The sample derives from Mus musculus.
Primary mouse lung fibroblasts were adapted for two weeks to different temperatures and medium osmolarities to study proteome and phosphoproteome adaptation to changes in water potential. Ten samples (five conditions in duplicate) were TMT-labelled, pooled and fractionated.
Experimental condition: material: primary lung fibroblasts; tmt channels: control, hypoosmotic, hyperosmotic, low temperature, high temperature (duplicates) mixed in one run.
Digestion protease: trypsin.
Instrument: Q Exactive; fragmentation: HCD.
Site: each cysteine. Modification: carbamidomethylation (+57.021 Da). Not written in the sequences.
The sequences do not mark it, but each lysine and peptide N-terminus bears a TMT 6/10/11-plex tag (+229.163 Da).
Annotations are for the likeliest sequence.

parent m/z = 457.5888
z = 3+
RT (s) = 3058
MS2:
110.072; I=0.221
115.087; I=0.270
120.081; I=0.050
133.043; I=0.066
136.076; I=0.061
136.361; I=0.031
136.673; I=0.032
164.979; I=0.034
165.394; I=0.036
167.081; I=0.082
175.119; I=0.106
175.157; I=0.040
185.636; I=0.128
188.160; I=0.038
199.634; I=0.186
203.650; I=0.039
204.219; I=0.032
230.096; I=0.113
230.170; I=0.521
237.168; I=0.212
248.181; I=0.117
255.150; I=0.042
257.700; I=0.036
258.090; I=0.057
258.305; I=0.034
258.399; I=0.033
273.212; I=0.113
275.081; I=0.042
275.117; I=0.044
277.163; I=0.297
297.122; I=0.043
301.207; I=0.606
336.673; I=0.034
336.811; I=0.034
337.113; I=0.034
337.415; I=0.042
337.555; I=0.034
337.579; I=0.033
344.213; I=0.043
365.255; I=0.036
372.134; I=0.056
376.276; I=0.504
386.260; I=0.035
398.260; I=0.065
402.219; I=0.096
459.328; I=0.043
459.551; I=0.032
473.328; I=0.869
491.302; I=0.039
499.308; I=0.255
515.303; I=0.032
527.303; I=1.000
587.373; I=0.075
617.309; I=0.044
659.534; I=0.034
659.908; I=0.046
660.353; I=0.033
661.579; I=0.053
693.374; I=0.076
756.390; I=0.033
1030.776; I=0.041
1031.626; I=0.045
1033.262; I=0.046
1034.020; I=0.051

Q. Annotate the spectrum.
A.
527.303 b3
473.328 y2
301.207 b1
230.170 whole tag
376.276 y1
499.308 a3
237.168 y2(2+)
230.096 int(PC-CO)
273.212 a1
587.373 y3
133.043 immonium C(cam)
398.260 b2
258.090 int(PC)
372.134 int(PCN)
275.081 int(CN)

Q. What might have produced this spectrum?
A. APEPCNPK
Estimated probability: 98%
Not ruled out: nothing close

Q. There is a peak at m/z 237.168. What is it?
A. m/z 237.168 is due to y2(2+), that is, the last 2 residues (PK), charge 2+.

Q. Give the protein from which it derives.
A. Cornifin-A (Sprr1a, Q62266), residues 68 to 75.

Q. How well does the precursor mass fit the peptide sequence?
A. Calculation gives m/z 457.5883, hence an error of +1.2 ppm.

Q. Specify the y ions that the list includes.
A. y1, y2 and y3.